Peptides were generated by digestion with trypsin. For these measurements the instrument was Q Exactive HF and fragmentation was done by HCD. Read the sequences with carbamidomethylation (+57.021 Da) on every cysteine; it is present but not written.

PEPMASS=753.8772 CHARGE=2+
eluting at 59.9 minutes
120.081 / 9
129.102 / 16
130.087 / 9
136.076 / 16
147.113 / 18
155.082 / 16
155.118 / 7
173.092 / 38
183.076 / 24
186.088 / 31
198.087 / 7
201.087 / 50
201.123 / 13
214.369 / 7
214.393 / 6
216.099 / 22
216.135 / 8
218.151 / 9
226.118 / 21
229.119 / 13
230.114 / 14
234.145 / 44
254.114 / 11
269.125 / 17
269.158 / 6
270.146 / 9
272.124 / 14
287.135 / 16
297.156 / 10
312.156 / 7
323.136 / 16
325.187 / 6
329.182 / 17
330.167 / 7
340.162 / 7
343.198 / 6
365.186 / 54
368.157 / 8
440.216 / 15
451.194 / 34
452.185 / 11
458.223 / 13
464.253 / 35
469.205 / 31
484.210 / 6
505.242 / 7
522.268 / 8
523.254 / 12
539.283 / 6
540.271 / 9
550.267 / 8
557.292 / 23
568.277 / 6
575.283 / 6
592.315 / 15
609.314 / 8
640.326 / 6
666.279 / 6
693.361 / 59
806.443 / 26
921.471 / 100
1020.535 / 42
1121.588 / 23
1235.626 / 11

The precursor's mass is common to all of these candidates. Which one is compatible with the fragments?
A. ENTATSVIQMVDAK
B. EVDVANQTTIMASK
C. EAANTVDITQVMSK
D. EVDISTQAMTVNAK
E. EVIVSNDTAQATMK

Option C, EAANTVDITQVMSK. Matched b and y fragment ions: 2 for A, 3 for B, 13 for C, 3 for D and 2 for E.

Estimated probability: 0.99
Peak identities: y1 147.113, y2 234.145, y3 365.186, y4 464.253, y5 592.315, y6 693.361, y7 806.443, y8 921.471, y9 1020.535, y10 1121.588, y11 1235.626, b2 201.087, b3 272.124, y1-H2O 129.102, y1-NH3 130.087, y2-H2O 216.135, y5-NH3 575.283, y11-H2O++ 609.314, b2-H2O 183.076, b3-H2O 254.114, b4-H2O 368.157, b5-H2O 469.205, b6-H2O 568.277, a2 173.092, internal-AN 186.088, internal-NT-H2O 198.087, internal-TV 201.123, internal-NT 216.099, internal-DI 229.119, internal-TQ 230.114, internal-ANT-H2O 269.125, internal-ANT 287.135, internal-DIT-H2O 312.156, internal-ITQ-H2O 325.187, internal-TQV 329.182, internal-DIT 330.167, internal-ITQ 343.198, internal-DITQ 458.223